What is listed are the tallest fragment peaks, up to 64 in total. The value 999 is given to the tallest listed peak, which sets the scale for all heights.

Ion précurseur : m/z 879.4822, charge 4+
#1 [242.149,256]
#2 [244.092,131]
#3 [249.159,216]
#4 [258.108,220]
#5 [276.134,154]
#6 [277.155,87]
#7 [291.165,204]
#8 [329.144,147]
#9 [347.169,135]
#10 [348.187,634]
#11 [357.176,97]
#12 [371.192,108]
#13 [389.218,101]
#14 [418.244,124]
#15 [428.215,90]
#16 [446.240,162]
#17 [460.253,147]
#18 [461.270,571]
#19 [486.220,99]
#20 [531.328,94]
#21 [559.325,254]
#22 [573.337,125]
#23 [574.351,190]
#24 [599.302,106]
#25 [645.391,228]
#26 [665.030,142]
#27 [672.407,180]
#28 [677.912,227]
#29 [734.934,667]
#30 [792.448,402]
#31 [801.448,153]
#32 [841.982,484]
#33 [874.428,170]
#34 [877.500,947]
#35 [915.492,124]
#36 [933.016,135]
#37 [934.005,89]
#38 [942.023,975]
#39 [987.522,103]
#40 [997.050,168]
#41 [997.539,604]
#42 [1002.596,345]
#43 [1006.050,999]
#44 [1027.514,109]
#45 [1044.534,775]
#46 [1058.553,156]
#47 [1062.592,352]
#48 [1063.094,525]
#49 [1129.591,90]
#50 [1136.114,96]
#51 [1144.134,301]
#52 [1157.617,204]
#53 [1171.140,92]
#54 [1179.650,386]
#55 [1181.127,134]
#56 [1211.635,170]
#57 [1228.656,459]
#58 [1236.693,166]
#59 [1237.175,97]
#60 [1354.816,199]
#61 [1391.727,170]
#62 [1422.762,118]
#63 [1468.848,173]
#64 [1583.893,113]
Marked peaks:
- y3 +GSK, 291.165
- y4 +G, 348.187
- y5 +L, 461.270
- y6 +I, 574.351
- y7 +A, 645.391
- y10 +PFI, 1002.596
- y13 +PVR, 1354.816
- y13^2+, 677.912
- y14 +N, 1468.848
- y14^2+, 734.934
- y15 +D, 1583.893
- y15^2+, 792.448
- y16^2+ +V, 841.982
- y17^2+ +A, 877.500
- y18^2+ +E, 942.023
- y19^2+ +Q, 1006.050
- y20^2+ +I, 1062.592
- y21^2+ +Y, 1144.134
- y22^2+ +A, 1179.650
- b3 +AVA, 242.149
- b5 +GF, 446.240
- b6 +L, 559.325
- b7 +L, 672.407
- b8 +E, 801.448
- b9 +N, 915.492
- b10 +E, 1044.534
- b11 +I, 1157.617
- b12 +A, 1228.656
- b13 +Y, 1391.727
- y18-H2O^2+, 933.016
- y19-H2O^2+, 997.050
- y19-NH3^2+, 997.539
- b10-NH3, 1027.514
- b12-NH3, 1211.635
- a5, 418.244
- a6, 531.328
- internal-EN, 244.092
- internal-YI-CO, 249.159
- internal-QE, 258.108
- internal-AGF, 276.134
- internal-YI, 277.155
- internal-QEA, 329.144
- internal-LEN, 357.176
- internal-IQE, 371.192
- internal-AGFL, 389.218
- internal-NEIA, 428.215
- internal-LENE, 486.220
- y20^2+ iso1, 1063.094
First choice: AVAGFLLENEIAYIQEAVDNPVRPFIAILGGSK
Confidence: 99%
Elemental formula: C162H256N40O47 | Monoisotopic mass: 3513.8872 Da | Mass error: +3.6 ppm | Backbone bonds with an ion: 23 of 32 | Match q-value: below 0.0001 | Source protein: Phosphoglycerate kinase (pgk, Q8DVV2) | Position in protein: 172-204 | Taxon: Streptococcus mutans | Order taken from the database: A1-A3, G4-F5, P21-R23, P24-I26, G31-K33

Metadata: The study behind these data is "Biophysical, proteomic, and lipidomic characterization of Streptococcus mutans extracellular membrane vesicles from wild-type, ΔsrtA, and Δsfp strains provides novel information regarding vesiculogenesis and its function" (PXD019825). Taxon: Streptococcus mutans serotype C. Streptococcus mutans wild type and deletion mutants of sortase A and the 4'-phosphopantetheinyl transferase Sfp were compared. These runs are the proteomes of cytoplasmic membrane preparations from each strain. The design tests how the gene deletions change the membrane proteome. Conditions of this sample: material: cytoplasmic membrane; medium: Terleckyj defined medium; genotype: sfp deletion. Proteins were proteolysed with trypsin. The data come from Q Exactive HF.